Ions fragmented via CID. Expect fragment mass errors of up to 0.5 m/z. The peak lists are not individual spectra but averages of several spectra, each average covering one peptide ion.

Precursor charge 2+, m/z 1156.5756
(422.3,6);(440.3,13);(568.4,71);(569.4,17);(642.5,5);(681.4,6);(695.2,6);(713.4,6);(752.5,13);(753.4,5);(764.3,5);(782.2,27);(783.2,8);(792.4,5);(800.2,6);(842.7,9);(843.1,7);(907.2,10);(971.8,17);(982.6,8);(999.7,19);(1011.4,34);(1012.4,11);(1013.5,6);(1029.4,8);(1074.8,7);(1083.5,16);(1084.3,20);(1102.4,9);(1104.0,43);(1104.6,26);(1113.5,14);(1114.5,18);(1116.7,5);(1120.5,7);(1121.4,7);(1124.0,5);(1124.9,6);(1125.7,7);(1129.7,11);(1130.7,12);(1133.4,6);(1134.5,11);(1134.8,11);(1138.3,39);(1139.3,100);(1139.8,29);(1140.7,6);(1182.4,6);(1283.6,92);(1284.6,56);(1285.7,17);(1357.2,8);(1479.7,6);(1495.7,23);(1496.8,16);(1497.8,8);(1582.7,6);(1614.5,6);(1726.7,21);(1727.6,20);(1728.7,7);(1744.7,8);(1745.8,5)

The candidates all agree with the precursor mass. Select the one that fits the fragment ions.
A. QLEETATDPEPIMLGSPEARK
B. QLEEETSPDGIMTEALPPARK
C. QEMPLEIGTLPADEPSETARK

Option B. The b and y ion matches total 4 for A, 16 for B and 3 for C.

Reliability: confident, 99%
Ions assigned: 568.4 y5, 681.4 y6, 752.5 y7, 982.6 y9, 1113.5 y10, 1283.6 y12, 642.5 y12++, 1495.7 y14, 1582.7 y15, 842.7 y16++, 907.2 y17++, 971.8 y18++, 1029.4 b9, 1744.7 b16, 800.2 b7-NH3, 1011.4 b9-H2O, 1182.4 b11-NH3, 1726.7 b16-H2O, 1083.5 b20++ or y20-H2O++, 569.4 y5 iso1, 753.4 y7 iso1, 1284.6 y12 iso1, 1496.8 y14 iso1, 1727.6 b16-H2O iso1, 1745.8 b16 iso1